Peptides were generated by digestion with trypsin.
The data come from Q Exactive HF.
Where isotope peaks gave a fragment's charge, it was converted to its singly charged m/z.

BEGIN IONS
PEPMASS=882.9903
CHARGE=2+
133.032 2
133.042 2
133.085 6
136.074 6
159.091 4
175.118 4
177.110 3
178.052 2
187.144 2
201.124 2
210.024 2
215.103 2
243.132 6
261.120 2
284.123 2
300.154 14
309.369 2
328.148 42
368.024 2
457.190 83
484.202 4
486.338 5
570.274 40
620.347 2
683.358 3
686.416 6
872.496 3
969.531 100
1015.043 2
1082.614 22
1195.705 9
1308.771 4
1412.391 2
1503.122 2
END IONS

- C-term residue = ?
  The residue is arginine (R).

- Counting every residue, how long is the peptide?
  Residue count: 16.

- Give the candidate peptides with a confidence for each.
  [+42.0106]-GDLELLLPGEAEVLVR
Assignment confidence: 0.99
Not ruled out: none

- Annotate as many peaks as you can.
  * 175.118 = y1+
* 243.132 = LE internal
* 284.123 = PGE internal
* 300.154 = a3+
* 328.148 = b3+
* 457.190 = b4+
* 484.202 = PGEAE internal
* 486.338 = y4+
* 570.274 = b5+
* 683.358 = b6+
* 686.416 = y6+
* 969.531 = y9+
* 1082.614 = y10+
* 1195.705 = y11+
* 1308.771 = y12+

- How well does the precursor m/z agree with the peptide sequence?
  The mass error is -0.5 ppm, as the calculated m/z is 882.9907.

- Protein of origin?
  Zinc finger MYND domain-containing protein 10 (Zmynd10, Q99ML0), residues 2 to 17.